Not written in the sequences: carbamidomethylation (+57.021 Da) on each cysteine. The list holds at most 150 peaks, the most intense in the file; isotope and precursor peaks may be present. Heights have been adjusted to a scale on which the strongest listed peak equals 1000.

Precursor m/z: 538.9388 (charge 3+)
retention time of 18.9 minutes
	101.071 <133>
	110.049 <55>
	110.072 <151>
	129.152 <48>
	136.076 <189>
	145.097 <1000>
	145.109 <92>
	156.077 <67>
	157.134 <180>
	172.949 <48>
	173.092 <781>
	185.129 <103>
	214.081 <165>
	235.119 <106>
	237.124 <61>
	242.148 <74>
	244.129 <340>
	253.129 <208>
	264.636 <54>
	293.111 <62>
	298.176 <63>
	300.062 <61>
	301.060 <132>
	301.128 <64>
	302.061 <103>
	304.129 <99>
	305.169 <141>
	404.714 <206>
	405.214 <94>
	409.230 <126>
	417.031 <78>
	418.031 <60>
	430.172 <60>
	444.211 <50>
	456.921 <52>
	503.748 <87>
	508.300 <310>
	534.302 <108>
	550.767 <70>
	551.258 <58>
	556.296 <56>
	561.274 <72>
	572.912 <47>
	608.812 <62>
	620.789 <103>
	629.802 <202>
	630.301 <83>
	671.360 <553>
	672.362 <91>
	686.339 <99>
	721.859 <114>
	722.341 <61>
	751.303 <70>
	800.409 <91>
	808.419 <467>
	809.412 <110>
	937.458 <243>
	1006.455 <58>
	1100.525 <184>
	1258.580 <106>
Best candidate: TAALGTYEHYVRPH
Estimated confidence: very high
Next best: none
Mods: none; Formula: C73H107N21O21; Calculated monoisotopic mass: 1613.7950 Da; Precursor error: -0.3 ppm; Explained intensity: 74%; Bonds covered: 11 of 13; Source protein: Apolipoprotein A-II (A0AAQ4Q1C4); Position in protein: 165-178; Taxon: Gasterosteus aculeatus; Precursor neutral mass: 1613.795 Da; Peptide ends: one end was not made by the enzyme; Order taken from the database: T1-A2, G5-T6
Interpreted peaks:
mz,ion
110.072,imm. H
136.076,imm. Y
145.097,a2
156.077,y1
157.134,AL-CO internal
173.092,b2
185.129,AL internal
235.119,y2-H2O
242.148,ALG internal
244.129,b3
253.129,y2
293.111,YE internal
301.128,HY internal
404.714,y6²⁺
405.214,y6²⁺ 13C
409.230,y3
430.172,YEH internal
508.300,y4
550.767,y8²⁺
556.296,HYVR internal
620.789,y10-H2O²⁺
629.802,y10²⁺
630.301,y10²⁺ 13C
671.360,y5
672.362,y5 13C
686.339,y11²⁺
721.859,y12²⁺
808.419,y6
937.458,y7
1100.525,y8
1258.580,y10

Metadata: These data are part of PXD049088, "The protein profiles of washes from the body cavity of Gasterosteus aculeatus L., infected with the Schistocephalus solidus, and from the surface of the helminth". The study covers Gasterosteus aculeatus and Schistocephalus solidus. Conditions of this sample: setting: wild-caught, freshwater lake. Digest: trypsin. The instrument in this experiment was Q Exactive HF-X.